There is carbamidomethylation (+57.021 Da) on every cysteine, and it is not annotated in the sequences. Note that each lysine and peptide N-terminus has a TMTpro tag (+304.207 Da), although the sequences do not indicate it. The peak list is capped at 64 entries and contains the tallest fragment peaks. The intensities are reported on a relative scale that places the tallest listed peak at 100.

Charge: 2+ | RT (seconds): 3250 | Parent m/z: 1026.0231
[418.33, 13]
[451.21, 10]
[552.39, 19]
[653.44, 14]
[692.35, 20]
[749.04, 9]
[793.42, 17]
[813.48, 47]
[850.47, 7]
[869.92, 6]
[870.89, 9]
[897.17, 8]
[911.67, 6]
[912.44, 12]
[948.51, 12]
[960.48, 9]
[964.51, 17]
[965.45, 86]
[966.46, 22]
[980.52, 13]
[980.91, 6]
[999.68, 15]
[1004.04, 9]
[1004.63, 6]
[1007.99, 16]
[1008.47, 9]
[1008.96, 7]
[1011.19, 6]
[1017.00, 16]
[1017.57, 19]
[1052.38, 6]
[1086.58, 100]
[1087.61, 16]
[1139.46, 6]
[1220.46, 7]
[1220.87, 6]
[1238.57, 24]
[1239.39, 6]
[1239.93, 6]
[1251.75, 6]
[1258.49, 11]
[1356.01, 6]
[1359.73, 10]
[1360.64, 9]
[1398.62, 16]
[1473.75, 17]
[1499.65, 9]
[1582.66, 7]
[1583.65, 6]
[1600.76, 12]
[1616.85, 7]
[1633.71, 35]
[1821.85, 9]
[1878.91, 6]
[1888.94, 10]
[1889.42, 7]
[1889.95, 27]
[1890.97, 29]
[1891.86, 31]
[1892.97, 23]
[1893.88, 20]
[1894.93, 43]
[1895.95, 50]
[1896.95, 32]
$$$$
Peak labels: b1 = 418.33 | y1 = 451.21 | y2 = 552.39 | y3 = 653.44 | b3 = 692.35 | b4 = 793.42 | y4 = 813.48 | b5 = 850.47 | y5 = 912.44 | b6-NH3 = 948.51 | b6 = 965.45 | b6 isotope = 966.46 | y6 = 999.68 | parent-H2O++ = 1017.00 | b7 = 1052.38 | y7 = 1086.58 | y7 isotope = 1087.61 | b8 = 1139.46 | b9-H2O = 1220.46 | b9 = 1238.57 | b9 isotope = 1239.39 | y9 = 1258.49 | y10 = 1359.73 | y10 isotope = 1360.64 | b10 = 1398.62 | y11 = 1473.75 | b11 = 1499.65 | b12-H2O = 1582.66 | b12 = 1600.76 | y12-NH3 = 1616.85 | y12 = 1633.71
What it could be:
1) LCNTGDSSVCTTK | 0.99
Formula: C71[13C]14H145N19[15N]4O30S2 | Calculated mass: 2050.0320 Da | Mass error: -0.2 ppm | Explained intensity: 56% | Bonds covered: 12 of 12 | Order not shown by the fragments: none

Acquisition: The origin of the sample is Macaca mulatta. The sample: run type: fraction series; material: seminal fluid; mixed conditions: pre-THC, moderate THC, heavy THC and post-discontinuation samples plus pooled reference. The proteins were cleaved with trypsin. Instrument of acquisition: Orbitrap Fusion. Fragment tolerance: 0.5 m/z.